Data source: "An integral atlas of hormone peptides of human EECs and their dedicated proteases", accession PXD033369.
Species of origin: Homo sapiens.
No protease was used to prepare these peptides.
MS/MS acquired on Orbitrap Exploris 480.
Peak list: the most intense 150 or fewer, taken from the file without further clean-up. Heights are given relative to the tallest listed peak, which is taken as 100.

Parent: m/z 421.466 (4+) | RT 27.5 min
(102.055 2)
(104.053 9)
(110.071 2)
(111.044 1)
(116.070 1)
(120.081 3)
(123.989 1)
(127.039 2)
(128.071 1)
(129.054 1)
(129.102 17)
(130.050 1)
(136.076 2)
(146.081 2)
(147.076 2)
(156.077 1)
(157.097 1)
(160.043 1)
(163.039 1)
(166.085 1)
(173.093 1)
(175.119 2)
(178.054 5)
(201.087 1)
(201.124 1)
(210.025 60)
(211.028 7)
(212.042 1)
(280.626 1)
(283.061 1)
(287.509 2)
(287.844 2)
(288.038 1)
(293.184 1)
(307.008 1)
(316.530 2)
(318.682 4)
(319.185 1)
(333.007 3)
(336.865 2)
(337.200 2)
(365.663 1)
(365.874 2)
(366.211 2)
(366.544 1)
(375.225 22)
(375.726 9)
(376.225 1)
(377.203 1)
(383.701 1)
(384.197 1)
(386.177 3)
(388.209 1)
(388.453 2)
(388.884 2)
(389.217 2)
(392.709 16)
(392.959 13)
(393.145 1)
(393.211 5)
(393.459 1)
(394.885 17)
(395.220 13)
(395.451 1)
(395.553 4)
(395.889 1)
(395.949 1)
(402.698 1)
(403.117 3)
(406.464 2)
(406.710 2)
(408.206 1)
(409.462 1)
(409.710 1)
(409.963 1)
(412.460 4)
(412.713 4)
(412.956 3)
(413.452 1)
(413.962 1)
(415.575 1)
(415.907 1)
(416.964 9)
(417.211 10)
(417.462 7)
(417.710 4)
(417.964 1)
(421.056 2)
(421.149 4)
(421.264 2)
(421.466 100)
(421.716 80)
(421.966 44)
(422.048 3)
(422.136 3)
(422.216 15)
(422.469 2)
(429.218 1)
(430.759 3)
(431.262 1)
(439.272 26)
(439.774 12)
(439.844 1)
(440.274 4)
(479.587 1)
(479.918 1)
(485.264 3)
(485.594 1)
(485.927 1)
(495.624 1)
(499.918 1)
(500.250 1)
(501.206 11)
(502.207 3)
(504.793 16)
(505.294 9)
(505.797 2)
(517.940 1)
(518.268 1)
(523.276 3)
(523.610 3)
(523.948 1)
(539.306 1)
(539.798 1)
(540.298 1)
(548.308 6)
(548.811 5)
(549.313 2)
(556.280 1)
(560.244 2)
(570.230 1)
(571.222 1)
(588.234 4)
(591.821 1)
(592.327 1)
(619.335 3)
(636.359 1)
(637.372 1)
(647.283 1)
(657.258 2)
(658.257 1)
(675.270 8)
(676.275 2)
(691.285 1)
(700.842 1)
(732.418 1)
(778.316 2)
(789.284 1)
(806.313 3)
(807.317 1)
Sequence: DNRDSSMKLSFRAR
Match probability: 99%
Modifications: none
Chemical formula: C68H115N25O23S
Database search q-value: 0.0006
Protein's organism: Homo sapiens
Precursor neutral mass: 1681.835 Da
Order taken from the database: S10-A13
Explained peaks: M immonium 104.053, F immonium 120.081, y1 175.119, internal LS 201.124, y7³⁺ 293.184, y5²⁺ 318.682, y5²⁺+i 319.185, y8³⁺ 336.865, y8³⁺+i 337.200, y9³⁺ 365.874, y9³⁺+i 366.211, y9³⁺+2i 366.544, y6²⁺ 375.225, y6²⁺+i 375.726, y6²⁺+2i 376.225, b3 386.177, y13⁴⁺ 392.709, y13⁴⁺+i 392.959, y13⁴⁺+2i 393.211, y13⁴⁺+3i 393.459, y10³⁺ 394.885, y10³⁺+i 395.220, y10³⁺+2i 395.553, y10³⁺+3i 395.889, precursor-H2O⁴⁺ 416.964, precursor-NH3⁴⁺ 417.211, precursor-NH3⁴⁺+i 417.462, precursor-NH3⁴⁺+2i 417.710, precursor-NH3⁴⁺+3i 417.964, precursor⁴⁺ 421.466, precursor⁴⁺+i 421.716, precursor⁴⁺+2i 421.966, precursor⁴⁺+3i 422.216, y7-NH3²⁺ 430.759, y7-NH3²⁺+i 431.262, y7²⁺ 439.272, y7²⁺+i 439.774, y7²⁺+2i 440.274, y12³⁺ 485.264, y12³⁺+i 485.594, y12³⁺+2i 485.927, b4 501.206, b4+i 502.207, y8²⁺ 504.793, y8²⁺+i 505.294, y8²⁺+2i 505.797, y13³⁺ 523.276, y13³⁺+i 523.610, y13³⁺+2i 523.948, y9-H2O²⁺ 539.306, y9-NH3²⁺ 539.798, y9-NH3²⁺+i 540.298, y9²⁺ 548.308, y9²⁺+i 548.811, y9²⁺+2i 549.313, a5 560.244, b5-H2O 570.230, b5 588.234, y10²⁺ 591.821, y10²⁺+i 592.327, y5-NH3 619.335, y5 636.359, b6-H2O 657.258, b6-H2O+i 658.257, b6 675.270, b6+i 676.275, y6-NH3 732.418, a7 778.316, b7-NH3 789.284, b7 806.313, b7+i 807.317